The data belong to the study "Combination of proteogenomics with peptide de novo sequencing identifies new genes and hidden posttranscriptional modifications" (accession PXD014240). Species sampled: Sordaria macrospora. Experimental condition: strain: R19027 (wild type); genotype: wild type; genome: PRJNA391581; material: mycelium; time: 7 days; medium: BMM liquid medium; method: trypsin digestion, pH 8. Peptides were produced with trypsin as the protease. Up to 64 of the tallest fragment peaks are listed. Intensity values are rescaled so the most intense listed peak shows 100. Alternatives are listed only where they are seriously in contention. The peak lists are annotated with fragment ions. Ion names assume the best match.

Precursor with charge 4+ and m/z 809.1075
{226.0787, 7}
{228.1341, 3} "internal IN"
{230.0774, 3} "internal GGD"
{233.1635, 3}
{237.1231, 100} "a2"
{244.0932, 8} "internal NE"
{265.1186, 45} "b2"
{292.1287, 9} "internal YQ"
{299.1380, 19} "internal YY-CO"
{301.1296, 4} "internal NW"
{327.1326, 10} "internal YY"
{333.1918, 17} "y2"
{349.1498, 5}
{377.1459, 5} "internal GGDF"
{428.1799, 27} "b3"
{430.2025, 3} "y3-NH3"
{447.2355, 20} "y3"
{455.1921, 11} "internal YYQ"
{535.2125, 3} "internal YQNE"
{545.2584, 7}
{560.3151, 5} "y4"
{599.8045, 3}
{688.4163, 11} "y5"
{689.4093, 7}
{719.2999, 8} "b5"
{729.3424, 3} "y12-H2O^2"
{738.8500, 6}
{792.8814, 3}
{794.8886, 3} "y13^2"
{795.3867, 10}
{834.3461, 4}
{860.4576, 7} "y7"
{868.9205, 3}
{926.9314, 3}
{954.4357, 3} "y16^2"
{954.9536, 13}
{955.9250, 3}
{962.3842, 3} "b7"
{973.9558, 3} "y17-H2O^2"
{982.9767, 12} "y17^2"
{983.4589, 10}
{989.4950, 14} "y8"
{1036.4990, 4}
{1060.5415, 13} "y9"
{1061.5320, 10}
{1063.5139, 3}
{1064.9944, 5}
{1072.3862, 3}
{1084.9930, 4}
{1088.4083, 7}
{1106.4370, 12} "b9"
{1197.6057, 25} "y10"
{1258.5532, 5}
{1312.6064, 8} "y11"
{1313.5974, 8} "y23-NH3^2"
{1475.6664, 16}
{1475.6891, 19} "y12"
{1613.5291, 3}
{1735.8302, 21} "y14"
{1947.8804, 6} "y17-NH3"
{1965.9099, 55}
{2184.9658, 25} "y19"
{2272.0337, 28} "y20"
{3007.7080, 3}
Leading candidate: TYYYQNESGYGGDFIYDHAEGDKINWK - high
Modified residues: none
Share of listed intensity explained: 72%
Protein match: Nucleosome assembly protein (SMACR_04506, A0A8S9A309)
Taxon: Sordaria macrospora
Neutral mass: 3232.401 Da
Residues the ladder does not order: T1-Y2, Y4-Q5, N6-E7, G12-D13, G21-D22, W26-K27